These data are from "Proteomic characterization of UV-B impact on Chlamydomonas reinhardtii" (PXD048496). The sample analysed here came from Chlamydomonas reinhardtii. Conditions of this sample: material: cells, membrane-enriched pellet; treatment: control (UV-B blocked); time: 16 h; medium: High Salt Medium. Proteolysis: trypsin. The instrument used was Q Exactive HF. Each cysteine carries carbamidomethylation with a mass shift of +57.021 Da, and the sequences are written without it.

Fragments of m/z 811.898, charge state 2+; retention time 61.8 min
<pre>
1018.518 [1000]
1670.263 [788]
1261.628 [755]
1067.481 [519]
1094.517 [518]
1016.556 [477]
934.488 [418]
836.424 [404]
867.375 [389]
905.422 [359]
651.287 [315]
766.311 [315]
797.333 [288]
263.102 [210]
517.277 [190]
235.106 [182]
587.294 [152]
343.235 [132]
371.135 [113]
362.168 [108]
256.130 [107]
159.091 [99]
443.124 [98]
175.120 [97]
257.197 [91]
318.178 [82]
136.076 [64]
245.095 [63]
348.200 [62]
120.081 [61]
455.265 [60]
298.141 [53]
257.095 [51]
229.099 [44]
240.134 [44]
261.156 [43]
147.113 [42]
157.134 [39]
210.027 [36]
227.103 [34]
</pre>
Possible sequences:
1. DFVSGVLSEEELGNK	99%
Modifications: none; Chemical formula: C70H111N17O27; Matched intensity: 33%; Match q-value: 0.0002; Source protein: Translation initiation factor eIF2B subunit epsilon (CHLRE_12g502200v5, A0A2K3D371); Neutral mass: 1621.781 Da; Residues whose order the peaks leave open: D1-F2, S4-V6, S8-L12
Fragment assignments:
<pre>
1018.518 [1000] y9
1670.263 [788] ?
1261.628 [755] y12
1067.481 [519] ?
1094.517 [518] ?
1016.556 [477] ?
934.488 [418] ?
836.424 [404] ?
867.375 [389] ?
905.422 [359] y8
651.287 [315] ?
766.311 [315] ?
797.333 [288] ?
263.102 [210] b2
517.277 [190] ?
235.106 [182] a2
587.294 [152] ?
343.235 [132] ?
371.135 [113] ?
362.168 [108] b3
256.130 [107] ?
159.091 [99] ?
443.124 [98] ?
175.120 [97] ?
257.197 [91] ?
318.178 [82] y3
136.076 [64] ?
245.095 [63] b2-18
348.200 [62] ?
120.081 [61] F immonium
455.265 [60] ?
298.141 [53] ?
257.095 [51] ?
229.099 [44] ?
240.134 [44] ?
261.156 [43] y2
147.113 [42] y1
157.134 [39] ?
210.027 [36] ?
227.103 [34] ?
</pre>